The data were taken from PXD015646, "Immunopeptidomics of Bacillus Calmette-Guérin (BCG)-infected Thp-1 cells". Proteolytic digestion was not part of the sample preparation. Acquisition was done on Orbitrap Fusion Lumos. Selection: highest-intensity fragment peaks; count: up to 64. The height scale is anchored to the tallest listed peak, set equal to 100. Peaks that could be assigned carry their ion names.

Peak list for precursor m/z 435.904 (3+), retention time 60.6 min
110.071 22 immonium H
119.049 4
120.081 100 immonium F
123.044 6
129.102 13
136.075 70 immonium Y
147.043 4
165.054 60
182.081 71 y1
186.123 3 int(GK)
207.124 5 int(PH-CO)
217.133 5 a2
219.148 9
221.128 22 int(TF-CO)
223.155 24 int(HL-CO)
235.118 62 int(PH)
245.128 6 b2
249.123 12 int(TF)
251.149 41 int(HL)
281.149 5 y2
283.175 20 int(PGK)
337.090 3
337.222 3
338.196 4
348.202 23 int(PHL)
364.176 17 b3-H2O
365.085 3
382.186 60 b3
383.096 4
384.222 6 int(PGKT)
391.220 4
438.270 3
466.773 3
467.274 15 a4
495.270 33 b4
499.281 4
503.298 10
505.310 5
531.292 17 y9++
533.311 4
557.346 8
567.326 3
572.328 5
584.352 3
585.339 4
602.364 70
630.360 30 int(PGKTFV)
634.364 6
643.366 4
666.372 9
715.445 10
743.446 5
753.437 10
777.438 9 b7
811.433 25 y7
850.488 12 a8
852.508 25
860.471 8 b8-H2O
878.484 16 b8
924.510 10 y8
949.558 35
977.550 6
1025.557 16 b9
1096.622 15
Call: FPHLPGKTFVY [firm]
Modified residues: none; Theoretical neutral mass: 1304.6917 Da; Share of listed intensity explained: 68%; Backbone bonds with an ion: 7 of 10; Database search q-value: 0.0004; Source protein: Deubiquitinating protein VCPIP1 (VCPIP1, Q96JH7); Position in protein: 942-952; Precursor neutral mass: 1304.690 Da; Stretches of unproven order: F1-P2, P5-K7